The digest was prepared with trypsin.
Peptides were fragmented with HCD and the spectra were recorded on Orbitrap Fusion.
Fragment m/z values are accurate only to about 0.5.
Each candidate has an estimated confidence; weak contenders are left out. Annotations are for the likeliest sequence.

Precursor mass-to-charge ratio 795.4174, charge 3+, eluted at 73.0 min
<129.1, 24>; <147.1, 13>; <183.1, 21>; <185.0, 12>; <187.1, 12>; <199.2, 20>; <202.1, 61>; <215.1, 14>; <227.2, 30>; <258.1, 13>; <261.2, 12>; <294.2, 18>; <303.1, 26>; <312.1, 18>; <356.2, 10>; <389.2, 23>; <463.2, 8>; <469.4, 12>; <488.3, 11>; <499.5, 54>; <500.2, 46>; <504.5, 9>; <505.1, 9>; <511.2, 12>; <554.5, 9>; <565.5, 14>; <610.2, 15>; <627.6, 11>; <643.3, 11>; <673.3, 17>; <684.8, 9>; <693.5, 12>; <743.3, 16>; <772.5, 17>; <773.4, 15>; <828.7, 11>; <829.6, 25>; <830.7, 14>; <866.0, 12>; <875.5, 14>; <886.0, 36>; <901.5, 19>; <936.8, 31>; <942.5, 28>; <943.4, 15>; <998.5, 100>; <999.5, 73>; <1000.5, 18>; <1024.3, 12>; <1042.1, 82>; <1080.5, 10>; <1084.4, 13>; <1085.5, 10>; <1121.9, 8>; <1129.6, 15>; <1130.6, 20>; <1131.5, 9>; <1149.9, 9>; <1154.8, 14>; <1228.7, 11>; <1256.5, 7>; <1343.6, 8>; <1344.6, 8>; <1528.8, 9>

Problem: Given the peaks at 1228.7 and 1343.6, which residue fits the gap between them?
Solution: Difference 114.9, in line with aspartate (D) (residue mass 115.0).

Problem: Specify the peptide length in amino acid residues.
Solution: Number of residues: 22.

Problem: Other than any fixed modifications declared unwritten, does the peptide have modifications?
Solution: The answer is no.

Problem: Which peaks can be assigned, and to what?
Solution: y1 (147.1); y3 (389.2); y4 (488.3); y6 (673.3); y7 (772.5); y8 (901.5); y9 (998.5); y9++ (500.2); y10 (1129.6); y10++ (565.5); y11 (1228.7); y12 (1343.6); y14 (1528.8); y15++ (829.6); y16++ (886.0); y17++ (936.8); b2 (202.1); b3 (303.1); y1-H2O (129.1); y2-H2O (258.1); b2-NH3 (185.0); b13-H2O++ (684.8); y9 13C (999.5); y12 13C (1344.6)

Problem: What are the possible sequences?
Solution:
#1 SNTPITLEGKDVMPEVNAVLEK (confidence 99%)

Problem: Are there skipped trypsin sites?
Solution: The enzyme failed to cut after K10, giving a count of 1.

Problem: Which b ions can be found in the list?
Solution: b2 and b3.

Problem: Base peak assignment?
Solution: Identity of m/z 998.5: y9 - the last 9 residues (PEVNAVLEK), charge 1+.

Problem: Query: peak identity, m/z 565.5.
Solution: m/z 565.5: y10++, the last 10 residues (MPEVNAVLEK), charge 2+.